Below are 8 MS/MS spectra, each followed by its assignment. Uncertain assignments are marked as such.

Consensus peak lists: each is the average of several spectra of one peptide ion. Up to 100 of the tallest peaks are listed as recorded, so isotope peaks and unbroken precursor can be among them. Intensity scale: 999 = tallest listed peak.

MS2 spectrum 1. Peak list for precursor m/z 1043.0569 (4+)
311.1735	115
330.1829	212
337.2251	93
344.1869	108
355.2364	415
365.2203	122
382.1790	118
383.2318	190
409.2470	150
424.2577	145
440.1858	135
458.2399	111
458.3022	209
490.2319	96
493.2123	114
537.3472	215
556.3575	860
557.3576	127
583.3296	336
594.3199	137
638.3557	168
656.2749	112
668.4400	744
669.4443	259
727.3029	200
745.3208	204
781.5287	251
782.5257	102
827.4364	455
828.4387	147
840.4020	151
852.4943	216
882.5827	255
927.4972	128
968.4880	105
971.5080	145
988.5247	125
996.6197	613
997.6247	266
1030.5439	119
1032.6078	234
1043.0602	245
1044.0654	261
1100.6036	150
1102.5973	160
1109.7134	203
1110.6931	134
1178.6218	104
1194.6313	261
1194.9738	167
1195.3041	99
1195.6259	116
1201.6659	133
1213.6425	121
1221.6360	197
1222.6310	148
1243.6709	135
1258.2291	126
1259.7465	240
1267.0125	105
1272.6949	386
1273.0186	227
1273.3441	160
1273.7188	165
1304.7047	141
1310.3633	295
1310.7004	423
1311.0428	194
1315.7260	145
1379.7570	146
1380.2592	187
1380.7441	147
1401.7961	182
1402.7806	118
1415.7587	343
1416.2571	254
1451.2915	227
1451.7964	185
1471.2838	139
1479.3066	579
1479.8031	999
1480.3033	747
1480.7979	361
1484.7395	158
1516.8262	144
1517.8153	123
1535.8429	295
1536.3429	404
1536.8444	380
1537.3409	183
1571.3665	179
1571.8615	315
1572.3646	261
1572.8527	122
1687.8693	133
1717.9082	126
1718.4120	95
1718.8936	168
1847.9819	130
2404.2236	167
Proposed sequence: LQISFFEYALGAAEDIANKIKQTTDEYINTILPPLTK (90%)
Monoisotopic mass: 4168.1984 Da
Cleavages seen: 13 of 36
Taxon: Escherichia coli
Fragment matches: b3-H2O at 337.2251 | b3 at 355.2364 | internal-SFF at 382.1790 | internal-PPLT at 409.2470 | b4-H2O at 424.2577 | internal-FEY at 440.1858 | y4 at 458.3022 | y5-H2O at 537.3472 | y6 at 668.4400 | y6 iso1 at 669.4443 | y7 at 781.5287 | y7 iso1 at 782.5257 | y8 at 882.5827 | y9 at 996.6197 | y9 iso1 at 997.6247 | parent++++ at 1043.0602 | y10 at 1109.7134 | b10-H2O at 1194.6313 | b10-H2O iso1 at 1195.6259 | y24++ at 1379.7570 | y24++ iso1 at 1380.2592 | y24++ iso2 at 1380.7441 | y12 at 1401.7961 | y12 iso1 at 1402.7806 | y27++ at 1479.3066 | y27++ iso1 at 1479.8031 | y27++ iso2 at 1480.3033 | y27++ iso3 at 1480.7979 | y13 at 1516.8262 | y13 iso1 at 1517.8153 | y28++ at 1535.8429 | y28++ iso1 at 1536.3429 | y28++ iso2 at 1536.8444 | y28++ iso3 at 1537.3409 | y29++ at 1571.3665 | y29++ iso1 at 1571.8615 | y29++ iso2 at 1572.3646 | y29++ iso3 at 1572.8527 | b33-NH3++ at 1847.9819

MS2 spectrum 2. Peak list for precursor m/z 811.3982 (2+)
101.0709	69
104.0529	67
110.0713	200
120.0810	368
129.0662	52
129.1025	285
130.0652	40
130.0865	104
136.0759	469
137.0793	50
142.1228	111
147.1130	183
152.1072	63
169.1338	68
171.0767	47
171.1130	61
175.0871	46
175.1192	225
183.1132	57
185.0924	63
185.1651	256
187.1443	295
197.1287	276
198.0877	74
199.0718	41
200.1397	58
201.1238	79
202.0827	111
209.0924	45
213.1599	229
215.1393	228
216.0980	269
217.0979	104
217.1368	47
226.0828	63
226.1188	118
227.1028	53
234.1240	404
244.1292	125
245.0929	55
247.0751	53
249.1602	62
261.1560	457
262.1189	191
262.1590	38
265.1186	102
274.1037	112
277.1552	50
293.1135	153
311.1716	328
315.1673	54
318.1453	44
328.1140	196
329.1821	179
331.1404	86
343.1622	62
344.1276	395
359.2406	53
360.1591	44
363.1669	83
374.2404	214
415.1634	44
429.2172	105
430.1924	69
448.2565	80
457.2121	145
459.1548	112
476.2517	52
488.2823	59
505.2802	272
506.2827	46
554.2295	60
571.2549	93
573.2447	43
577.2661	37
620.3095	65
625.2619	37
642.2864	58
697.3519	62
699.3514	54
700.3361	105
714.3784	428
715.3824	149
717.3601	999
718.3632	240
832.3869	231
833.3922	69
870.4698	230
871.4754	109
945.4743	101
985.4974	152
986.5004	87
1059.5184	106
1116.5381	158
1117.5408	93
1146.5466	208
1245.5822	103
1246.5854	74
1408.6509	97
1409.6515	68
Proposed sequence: LTNFSNLDPDMLNK (99%)
Monoisotopic mass: 1620.7818 Da
Cleavages seen: 12 of 13
Taxon: Escherichia coli
Fragment matches: immonium M at 104.0529 | immonium F at 120.0810 | y1-H2O at 129.1025 | y1-NH3 at 130.0865 | y1 at 147.1130 | a2 at 187.1443 | b2-H2O at 197.1287 | internal-TN-H2O at 198.0877 | internal-SN at 202.0827 | b2 at 215.1393 | internal-TN at 216.0980 | internal-TN iso1 at 217.0979 | internal-NF-CO at 234.1240 | y2-NH3 at 244.1292 | internal-DM at 247.0751 | y2 at 261.1560 | internal-NF at 262.1189 | y2 iso1 at 262.1590 | b3-H2O at 311.1716 | internal-SNL at 315.1673 | internal-DPD at 328.1140 | b3 at 329.1821 | internal-NLD at 343.1622 | internal-PDM at 344.1276 | internal-DML at 360.1591 | internal-TNF at 363.1669 | y3 at 374.2404 | internal-SNLD at 430.1924 | a4 at 448.2565 | internal-PDML at 457.2121 | internal-DPDM at 459.1548 | b4 at 476.2517 | y4 at 505.2802 | y4 iso1 at 506.2827 | internal-PDMLN at 571.2549 | y5 at 620.3095 | y6-H2O at 699.3514 | y6-NH3 at 700.3361 | y6 at 717.3601 | y6 iso1 at 718.3632 | y7 at 832.3869 | y7 iso1 at 833.3922 | y8 at 945.4743 | y9 at 1059.5184 | y10 at 1146.5466

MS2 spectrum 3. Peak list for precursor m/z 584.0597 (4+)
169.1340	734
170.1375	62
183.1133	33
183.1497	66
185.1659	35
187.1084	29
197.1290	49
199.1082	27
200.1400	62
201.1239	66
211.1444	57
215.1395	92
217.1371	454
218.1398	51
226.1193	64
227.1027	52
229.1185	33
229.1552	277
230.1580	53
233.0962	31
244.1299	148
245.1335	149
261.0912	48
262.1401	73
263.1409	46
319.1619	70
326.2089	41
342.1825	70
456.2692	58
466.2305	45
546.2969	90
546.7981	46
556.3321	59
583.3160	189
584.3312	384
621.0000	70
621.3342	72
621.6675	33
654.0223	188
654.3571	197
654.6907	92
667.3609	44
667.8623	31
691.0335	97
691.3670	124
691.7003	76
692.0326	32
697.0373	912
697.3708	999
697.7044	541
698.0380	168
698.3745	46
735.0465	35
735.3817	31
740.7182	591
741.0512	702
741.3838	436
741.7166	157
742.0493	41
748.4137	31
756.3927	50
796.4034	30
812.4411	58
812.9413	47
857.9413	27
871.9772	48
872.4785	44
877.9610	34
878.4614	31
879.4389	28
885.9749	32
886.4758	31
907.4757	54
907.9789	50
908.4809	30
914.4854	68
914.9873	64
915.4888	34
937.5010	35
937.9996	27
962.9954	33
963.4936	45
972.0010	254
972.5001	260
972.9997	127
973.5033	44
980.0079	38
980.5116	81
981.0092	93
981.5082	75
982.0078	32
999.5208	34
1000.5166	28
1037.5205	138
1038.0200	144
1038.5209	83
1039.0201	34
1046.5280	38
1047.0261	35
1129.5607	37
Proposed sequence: LMEVIREELELVREQFGDK (99%)
Monoisotopic mass: 2332.2097 Da
Cleavages seen: 11 of 18
Taxon: Escherichia coli
Fragment matches: internal-EV-CO at 201.1239 | a2 at 217.1371 | a2 iso1 at 218.1398 | internal-EV at 229.1185 | internal-ME-CO at 233.0962 | y2-H2O at 244.1299 | b2 at 245.1335 | internal-ME at 261.0912 | y2 at 262.1401 | y3 at 319.1619 | y4 at 466.2305 | y9++ at 546.2969 | y9++ iso1 at 546.7981 | y15+++ at 621.0000 | y15+++ iso1 at 621.3342 | y15+++ iso2 at 621.6675 | y16+++ at 654.0223 | y16+++ iso1 at 654.3571 | y16+++ iso2 at 654.6907 | y11++ at 667.3609 | y11++ iso1 at 667.8623 | y17+++ at 697.0373 | y17+++ iso1 at 697.3708 | y17+++ iso2 at 697.7044 | y17+++ iso3 at 698.0380 | y18+++ at 740.7182 | y18+++ iso1 at 741.0512 | y18+++ iso2 at 741.3838 | y18+++ iso3 at 741.7166 | y13++ at 796.4034 | y7 at 879.4389 | b16-NH3++ at 999.5208

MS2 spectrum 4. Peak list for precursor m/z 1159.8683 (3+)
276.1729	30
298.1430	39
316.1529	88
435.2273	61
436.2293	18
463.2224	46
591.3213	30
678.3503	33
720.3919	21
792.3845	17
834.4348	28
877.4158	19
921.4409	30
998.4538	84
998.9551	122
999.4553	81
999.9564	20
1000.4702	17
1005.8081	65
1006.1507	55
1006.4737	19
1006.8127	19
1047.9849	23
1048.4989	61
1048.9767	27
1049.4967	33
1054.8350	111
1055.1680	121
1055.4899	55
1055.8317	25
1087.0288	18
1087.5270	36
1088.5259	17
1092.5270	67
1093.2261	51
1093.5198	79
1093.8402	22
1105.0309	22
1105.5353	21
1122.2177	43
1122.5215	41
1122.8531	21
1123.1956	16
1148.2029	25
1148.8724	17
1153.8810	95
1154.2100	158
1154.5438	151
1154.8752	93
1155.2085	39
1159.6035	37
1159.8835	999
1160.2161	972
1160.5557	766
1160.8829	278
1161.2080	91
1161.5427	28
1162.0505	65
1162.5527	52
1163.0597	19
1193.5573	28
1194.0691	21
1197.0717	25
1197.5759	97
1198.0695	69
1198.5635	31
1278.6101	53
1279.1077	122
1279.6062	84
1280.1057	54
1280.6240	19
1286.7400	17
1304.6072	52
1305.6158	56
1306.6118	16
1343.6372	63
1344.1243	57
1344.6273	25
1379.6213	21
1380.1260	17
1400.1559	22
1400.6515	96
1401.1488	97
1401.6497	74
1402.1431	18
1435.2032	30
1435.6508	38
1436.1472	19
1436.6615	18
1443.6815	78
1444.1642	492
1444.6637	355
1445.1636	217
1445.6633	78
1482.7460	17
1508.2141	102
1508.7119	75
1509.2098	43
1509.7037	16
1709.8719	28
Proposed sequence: LSDFKSNEYAN[+0.9840]LVGGERYEPDEENPMLGFR (75%) / LSDFKSNEYANLVGGERYEPDEEN[+0.9840]PMLGFR (20%)
Taxon: Escherichia coli
Fragment matches for the first candidate: internal-FK at 276.1729 | b3-H2O at 298.1430 | b3 at 316.1529 | a4 at 435.2273 | a4 iso1 at 436.2293 | b4 at 463.2224 | b5 at 591.3213 | b6 at 678.3503 | y6 at 720.3919 | b7 at 792.3845 | y7 at 834.4348 | b8 at 921.4409 | y17++ at 998.4538 | y17++ iso1 at 998.9551 | y17++ iso2 at 999.4553 | y17++ iso3 at 999.9564 | y18++ at 1047.9849 | y27+++ at 1054.8350 | y27+++ iso1 at 1055.1680 | y27+++ iso2 at 1055.4899 | y27+++ iso3 at 1055.8317 | b19++ at 1087.5270 | y9 at 1092.5270 | y9 iso1 at 1093.5198 | parent-H2O+++ at 1153.8810 | parent-H2O+++ iso1 at 1154.2100 | parent-H2O+++ iso2 at 1154.5438 | parent-H2O+++ iso3 at 1154.8752 | parent+++ at 1159.8835 | parent+++ iso1 at 1160.2161 | parent+++ iso2 at 1160.5557 | parent+++ iso3 at 1160.8829 | y20++ at 1162.0505 | y20++ iso1 at 1162.5527 | y20++ iso2 at 1163.0597 | b21++ at 1193.5573 | b21++ iso1 at 1194.0691 | y21++ at 1197.5759 | y21++ iso1 at 1198.0695 | y21++ iso2 at 1198.5635 | y22++ at 1279.1077 | y22++ iso1 at 1279.6062 | y22++ iso2 at 1280.1057 | y22++ iso3 at 1280.6240 | y11 at 1304.6072 | y11 iso1 at 1305.6158 | y11 iso2 at 1306.6118 | y23++ at 1343.6372 | y23++ iso1 at 1344.1243 | y23++ iso2 at 1344.6273 | b24++ at 1379.6213 | b24++ iso1 at 1380.1260 | y24++ at 1400.6515 | y24++ iso1 at 1401.1488 | y24++ iso2 at 1401.6497 | y24++ iso3 at 1402.1431 | y25-NH3++ at 1435.6508 | y25-NH3++ iso1 at 1436.1472 | y25-NH3++ iso2 at 1436.6615 | y25++ at 1444.1642 | y25++ iso1 at 1444.6637 | y25++ iso2 at 1445.1636 | y25++ iso3 at 1445.6633 | b13 at 1482.7460 | y26++ at 1508.2141 | y26++ iso1 at 1508.7119 | y26++ iso2 at 1509.2098 | y26++ iso3 at 1509.7037

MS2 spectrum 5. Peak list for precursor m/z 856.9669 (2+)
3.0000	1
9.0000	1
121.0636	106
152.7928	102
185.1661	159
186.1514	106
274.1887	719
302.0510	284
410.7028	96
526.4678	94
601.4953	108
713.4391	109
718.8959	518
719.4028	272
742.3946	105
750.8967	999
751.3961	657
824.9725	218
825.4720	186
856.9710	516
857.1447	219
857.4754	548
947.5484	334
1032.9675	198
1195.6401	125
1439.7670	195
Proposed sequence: LVPHATM[+15.9949]PHPVKDVR (90%)
Monoisotopic mass: 1711.9192 Da
Cleavages seen: 5 of 14
Taxon: Escherichia coli
Fragment matches: a2 at 185.1661 | y2 at 274.1887 | y6 at 713.4391 | y13-CH4SO++ at 718.8959 | y13-CH4SO++ iso1 at 719.4028 | y13-NH3++ at 742.3946 | y13++ at 750.8967 | y13++ iso1 at 751.3961 | parent-CH4SO++ at 824.9725 | parent-CH4SO++ iso1 at 825.4720 | parent++ at 856.9710 | parent++ iso1 at 857.4754 | y8 at 947.5484 | y10 at 1195.6401 | b13 at 1439.7670

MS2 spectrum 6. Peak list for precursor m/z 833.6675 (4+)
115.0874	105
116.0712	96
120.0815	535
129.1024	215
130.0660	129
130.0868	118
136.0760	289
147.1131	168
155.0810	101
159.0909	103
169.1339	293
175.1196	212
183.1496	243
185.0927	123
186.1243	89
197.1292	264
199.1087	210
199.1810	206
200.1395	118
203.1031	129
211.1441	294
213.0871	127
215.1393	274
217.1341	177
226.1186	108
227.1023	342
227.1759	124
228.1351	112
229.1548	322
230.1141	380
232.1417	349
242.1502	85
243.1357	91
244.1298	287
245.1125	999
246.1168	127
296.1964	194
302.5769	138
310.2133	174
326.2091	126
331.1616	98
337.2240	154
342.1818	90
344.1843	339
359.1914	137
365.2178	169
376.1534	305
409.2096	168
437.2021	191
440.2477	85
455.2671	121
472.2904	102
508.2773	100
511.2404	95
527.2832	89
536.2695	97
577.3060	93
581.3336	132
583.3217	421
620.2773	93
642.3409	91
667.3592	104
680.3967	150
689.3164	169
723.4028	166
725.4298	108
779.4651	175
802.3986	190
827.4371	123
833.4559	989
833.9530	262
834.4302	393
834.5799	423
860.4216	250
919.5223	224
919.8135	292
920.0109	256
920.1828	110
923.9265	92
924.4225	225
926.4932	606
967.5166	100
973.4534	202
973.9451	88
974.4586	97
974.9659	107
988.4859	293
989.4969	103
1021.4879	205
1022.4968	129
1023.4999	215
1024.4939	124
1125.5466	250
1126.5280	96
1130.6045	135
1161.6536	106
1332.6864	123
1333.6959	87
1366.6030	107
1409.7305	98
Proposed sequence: LLTSPVLYN[+0.9840]GN[+0.9840]LVVGDSEGYLHWINVEDGR (90%)
Monoisotopic mass: 3330.6408 Da
Cleavages seen: 9 of 29
Taxon: Escherichia coli
Fragment matches: immonium Y at 136.0760 | immonium W at 159.0909 | y1 at 175.1196 | a2 at 199.1810 | b2 at 227.1759 | y2 at 232.1417 | b3-H2O at 310.2133 | y6 at 689.3164 | y7 at 802.3986 | y16++ at 923.9265 | y17++ at 973.4534 | y17++ iso1 at 973.9451 | y17++ iso2 at 974.4586 | y17++ iso3 at 974.9659 | y8 at 988.4859 | y8 iso1 at 989.4969 | y9 at 1125.5466

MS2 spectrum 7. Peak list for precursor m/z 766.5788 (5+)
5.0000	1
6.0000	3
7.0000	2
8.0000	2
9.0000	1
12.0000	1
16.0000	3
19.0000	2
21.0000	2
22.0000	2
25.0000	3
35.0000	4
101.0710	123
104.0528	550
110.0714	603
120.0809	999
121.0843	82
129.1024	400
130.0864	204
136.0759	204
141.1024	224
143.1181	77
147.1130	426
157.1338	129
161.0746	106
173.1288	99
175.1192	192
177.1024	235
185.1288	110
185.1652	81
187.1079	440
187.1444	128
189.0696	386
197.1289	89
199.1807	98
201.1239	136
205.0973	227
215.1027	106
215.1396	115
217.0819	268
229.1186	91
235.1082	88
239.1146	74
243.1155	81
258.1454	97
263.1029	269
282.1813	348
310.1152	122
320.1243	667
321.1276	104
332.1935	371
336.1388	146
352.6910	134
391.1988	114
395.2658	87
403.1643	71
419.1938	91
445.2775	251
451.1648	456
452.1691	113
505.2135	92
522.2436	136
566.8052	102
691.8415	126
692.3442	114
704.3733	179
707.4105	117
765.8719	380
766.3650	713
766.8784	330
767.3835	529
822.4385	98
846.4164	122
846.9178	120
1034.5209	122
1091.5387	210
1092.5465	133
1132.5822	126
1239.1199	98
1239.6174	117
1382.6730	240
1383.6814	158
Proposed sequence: MGFDVPAILGDHVTLDAGTGAVHTAPGHGPDDYVIGQK (90%)
Monoisotopic mass: 3827.8577 Da
Cleavages seen: 13 of 37
Taxon: Escherichia coli
Fragment matches: immonium Q at 101.0710 | immonium M at 104.0528 | immonium H at 110.0714 | immonium F at 120.0809 | immonium F iso1 at 121.0843 | y1-H2O at 129.1024 | y1-NH3 at 130.0864 | immonium Y at 136.0759 | y1 at 147.1130 | internal-AI-CO at 157.1338 | a2 at 161.0746 | internal-VT-CO at 173.1288 | internal-GF-CO at 177.1024 | internal-AI at 185.1288 | internal-DV-CO at 187.1079 | internal-TL-CO at 187.1444 | b2 at 189.0696 | internal-VP at 197.1289 | internal-VT at 201.1239 | internal-GF at 205.0973 | internal-DV at 215.1027 | internal-TL at 215.1396 | internal-LD at 229.1186 | internal-FD-CO at 235.1082 | internal-HT at 239.1146 | y2-NH3 at 258.1454 | internal-FD at 263.1029 | internal-PAI at 282.1813 | internal-GDH at 310.1152 | internal-GFD at 320.1243 | internal-GFD iso1 at 321.1276 | y3 at 332.1935 | b3 at 336.1388 | internal-PAIL at 395.2658 | internal-GFDV at 419.1938 | y4 at 445.2775 | b4 at 451.1648 | b4 iso1 at 452.1691 | y13++ at 691.8415 | y13++ iso1 at 692.3442 | y6 at 707.4105 | y7 at 822.4385 | y16++ at 846.4164 | y16++ iso1 at 846.9178 | y9 at 1034.5209 | y10 at 1091.5387 | y10 iso1 at 1092.5465 | y25++ at 1239.1199 | y25++ iso1 at 1239.6174 | y13 at 1382.6730 | y13 iso1 at 1383.6814

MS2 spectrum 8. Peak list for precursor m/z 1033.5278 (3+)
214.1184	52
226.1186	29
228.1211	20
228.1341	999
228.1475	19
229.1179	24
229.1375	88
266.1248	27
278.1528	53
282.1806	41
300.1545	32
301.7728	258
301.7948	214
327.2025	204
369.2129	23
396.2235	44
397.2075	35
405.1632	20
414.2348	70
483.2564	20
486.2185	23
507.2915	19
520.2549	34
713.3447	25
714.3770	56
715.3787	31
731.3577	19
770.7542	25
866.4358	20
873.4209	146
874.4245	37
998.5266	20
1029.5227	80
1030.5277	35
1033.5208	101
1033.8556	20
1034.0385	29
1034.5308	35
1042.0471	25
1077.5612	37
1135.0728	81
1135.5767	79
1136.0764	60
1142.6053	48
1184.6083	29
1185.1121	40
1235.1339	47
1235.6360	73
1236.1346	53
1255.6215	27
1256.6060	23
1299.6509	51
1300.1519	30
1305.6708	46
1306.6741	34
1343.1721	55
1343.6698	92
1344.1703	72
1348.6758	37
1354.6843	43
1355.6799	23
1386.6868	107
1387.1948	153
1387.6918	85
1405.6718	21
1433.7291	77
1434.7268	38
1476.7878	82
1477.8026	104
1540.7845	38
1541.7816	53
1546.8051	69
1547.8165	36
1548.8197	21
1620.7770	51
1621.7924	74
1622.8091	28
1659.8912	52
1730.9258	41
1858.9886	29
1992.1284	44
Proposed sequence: LNVSSETVDASHQALLQYIRPGAQNQMK (99%)
Monoisotopic mass: 3097.5615 Da
Cleavages seen: 21 of 27
Taxon: Escherichia coli
Fragment matches: internal-NV at 214.1184 | internal-PGA at 226.1186 | b2 at 228.1341 | b2 iso1 at 229.1375 | internal-HQ at 266.1248 | y2 at 278.1528 | b3 at 327.2025 | b4-H2O at 396.2235 | b4-NH3 at 397.2075 | internal-SSET at 405.1632 | b4 at 414.2348 | b5-H2O at 483.2564 | y4 at 520.2549 | b7-H2O at 713.3447 | b7 at 731.3577 | y8 at 873.4209 | y8 iso1 at 874.4245 | y17++ at 998.5266 | y9 at 1029.5227 | y9 iso1 at 1030.5277 | parent+++ at 1033.5208 | parent+++ iso1 at 1033.8556 | y18++ at 1042.0471 | y19++ at 1077.5612 | y20++ at 1135.0728 | y20++ iso1 at 1135.5767 | y20++ iso2 at 1136.0764 | y10 at 1142.6053 | y21++ at 1184.6083 | y21++ iso1 at 1185.1121 | y22++ at 1235.1339 | y22++ iso1 at 1235.6360 | y22++ iso2 at 1236.1346 | y23++ at 1299.6509 | y23++ iso1 at 1300.1519 | y11 at 1305.6708 | y11 iso1 at 1306.6741 | y24++ at 1343.1721 | y24++ iso1 at 1343.6698 | y24++ iso2 at 1344.1703 | y25++ at 1386.6868 | y25++ iso1 at 1387.1948 | y25++ iso2 at 1387.6918 | y12 at 1433.7291 | y12 iso1 at 1434.7268 | y13 at 1546.8051 | y13 iso1 at 1547.8165 | y13 iso2 at 1548.8197 | y14 at 1659.8912 | y15 at 1730.9258 | y16 at 1858.9886

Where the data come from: The sample originates from Escherichia coli. The fragmentation method was HCD.